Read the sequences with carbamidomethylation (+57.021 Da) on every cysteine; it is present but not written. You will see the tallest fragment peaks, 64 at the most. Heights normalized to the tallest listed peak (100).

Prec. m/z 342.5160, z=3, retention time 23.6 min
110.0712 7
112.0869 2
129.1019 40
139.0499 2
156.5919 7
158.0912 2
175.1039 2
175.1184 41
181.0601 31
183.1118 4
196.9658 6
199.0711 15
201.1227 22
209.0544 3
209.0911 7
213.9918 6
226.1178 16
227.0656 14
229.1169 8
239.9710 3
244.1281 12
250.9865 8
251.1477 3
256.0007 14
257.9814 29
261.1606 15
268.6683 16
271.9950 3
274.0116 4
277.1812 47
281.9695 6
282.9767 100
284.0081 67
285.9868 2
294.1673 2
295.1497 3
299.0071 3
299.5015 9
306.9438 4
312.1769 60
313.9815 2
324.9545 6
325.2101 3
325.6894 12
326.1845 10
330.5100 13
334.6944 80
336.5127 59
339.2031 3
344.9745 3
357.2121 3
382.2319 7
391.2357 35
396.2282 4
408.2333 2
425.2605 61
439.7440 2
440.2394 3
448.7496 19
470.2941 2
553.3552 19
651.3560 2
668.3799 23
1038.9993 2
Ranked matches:
1. EDLDKLHR: 99%
Modifications: none
Theoretical neutral mass: 1024.5302 Da
Backbone bonds with an ion: 7 of 7
Neutral mass: 1024.526 Da
Residues the ladder does not order: none
Assignments: 110.0712: imm(H), 112.0869: imm(R-NH3), 156.5919: y2++, 158.0912: y1-NH3, 175.1184: y1, 201.1227: internal-DL-CO, 227.0656: b2-H2O, 229.1169: internal-DL, 244.1281: internal-DK, 251.1477: internal-LH, 261.1606: y6+++, 268.6683: y4-NH3++, 277.1812: y4++, 294.1673: y2-H2O, 295.1497: y2-NH3, 299.5015: y7+++, 312.1769: y2, 325.6894: y5-H2O++, 326.1845: y5-NH3++, 334.6944: y5++, 336.5127: precursor-H2O+++, 357.2121: internal-LDK, 382.2319: y6-H2O++, 391.2357: y6++, 408.2333: y3-NH3, 425.2605: y3, 439.7440: y7-H2O++, 440.2394: y7-NH3++, 448.7496: y7++, 470.2941: internal-LDKL, 553.3552: y4, 651.3560: y5-NH3, 668.3799: y5

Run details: Sample source (organism): Homo sapiens. Proteins were subjected to digestion with trypsin. The experiment used HCD for fragmentation.